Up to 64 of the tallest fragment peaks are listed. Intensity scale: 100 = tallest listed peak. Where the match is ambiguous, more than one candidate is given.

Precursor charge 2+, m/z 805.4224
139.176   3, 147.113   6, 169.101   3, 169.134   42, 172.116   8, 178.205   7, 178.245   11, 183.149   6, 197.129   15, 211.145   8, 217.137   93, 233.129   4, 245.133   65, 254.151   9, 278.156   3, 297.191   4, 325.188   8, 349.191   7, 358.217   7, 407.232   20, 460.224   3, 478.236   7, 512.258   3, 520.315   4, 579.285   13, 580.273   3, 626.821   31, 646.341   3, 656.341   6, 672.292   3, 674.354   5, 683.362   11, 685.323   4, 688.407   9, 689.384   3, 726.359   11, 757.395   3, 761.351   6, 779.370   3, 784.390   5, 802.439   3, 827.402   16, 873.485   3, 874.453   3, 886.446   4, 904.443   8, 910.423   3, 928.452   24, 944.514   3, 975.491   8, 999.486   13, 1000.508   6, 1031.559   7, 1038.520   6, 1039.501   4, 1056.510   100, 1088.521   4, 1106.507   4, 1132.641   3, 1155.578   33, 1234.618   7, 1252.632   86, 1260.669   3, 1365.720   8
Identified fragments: 147.113: y1 +K | 278.156: y2 +M | 349.191: y3 +A | 478.236: y4 +E | 579.285: y5 +T | 726.359: y6 +F | 827.402: y7 +T | 928.452: y8 +T | 999.486: y9 +A | 1056.510: y10 +G | 1155.578: y11 +V | 1252.632: y12 +P | 626.821: y12 2+ | 1365.720: y13 +L | 683.362: y13 2+ | 245.133: b2 +MI | 358.217: b3 +L | 1031.559: b10 | 460.224: y4-H2O | 1234.618: y12-H2O | 674.354: y13-H2O 2+ | 217.137: a2 | 169.134: int(PV-CO) | 183.149: int(LP-CO) | 197.129: int(PV) | 211.145: int(LP) | 254.151: int(PVG) | 325.188: int(PVGA)
Call: MILPVGATTFTEAMK - high
PTMs: none
Molecular formula: C72H120N16O21S2
Theoretical neutral mass: 1608.8255 Da
Mass error: +2.9 ppm
Matched intensity: 78%
Cleavages seen: 13 of 14
Protein: Uncharacterized protein (I4F81_000164, A0ACC3BJ79)
Protein positions: 179-193
Precursor neutral mass: 1608.830 Da
Peptide ends: one end was not made by the enzyme
Residues whose order the peaks leave open: M1-I2

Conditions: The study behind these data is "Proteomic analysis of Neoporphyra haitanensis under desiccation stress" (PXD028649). The sample was taken from Pyropia haitanensis. Conditions of this sample: material: thalli; treatment: desiccation to 5% relative water content. enzyme=trypsin. Fragment spectra were generated by HCD and measured on Orbitrap Fusion Lumos.